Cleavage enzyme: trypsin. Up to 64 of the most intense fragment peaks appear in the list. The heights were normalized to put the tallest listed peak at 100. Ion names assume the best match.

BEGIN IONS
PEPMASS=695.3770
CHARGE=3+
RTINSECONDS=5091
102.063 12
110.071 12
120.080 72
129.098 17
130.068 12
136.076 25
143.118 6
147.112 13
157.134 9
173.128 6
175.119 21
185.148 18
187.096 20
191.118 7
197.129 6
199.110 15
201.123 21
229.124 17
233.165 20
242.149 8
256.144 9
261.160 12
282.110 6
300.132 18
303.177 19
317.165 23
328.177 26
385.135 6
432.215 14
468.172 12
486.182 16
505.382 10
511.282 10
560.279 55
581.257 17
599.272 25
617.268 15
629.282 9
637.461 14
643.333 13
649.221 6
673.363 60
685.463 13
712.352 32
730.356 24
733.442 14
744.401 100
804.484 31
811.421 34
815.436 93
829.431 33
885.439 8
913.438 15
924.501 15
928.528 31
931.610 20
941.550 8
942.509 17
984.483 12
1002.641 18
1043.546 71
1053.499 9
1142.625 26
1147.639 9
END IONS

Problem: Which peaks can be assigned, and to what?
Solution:
175.119,y1
303.177,y2
432.215,y3
560.279,y4
673.363,y5
744.401,y6
815.436,y7
928.528,y8
1043.546,y9
1142.625,y10
730.356,b7
829.431,b8
942.509,b9
328.177,y5-H2O++
385.135,b4-H2O
486.182,b5-H2O
599.272,b6-H2O
712.352,b7-H2O
811.421,b8-H2O
924.501,b9-H2O
242.149,int. LQ

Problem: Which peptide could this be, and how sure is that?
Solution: ESGETILVLVDLAALQEQR 0.99

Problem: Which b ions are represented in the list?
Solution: b7, b8 and b9.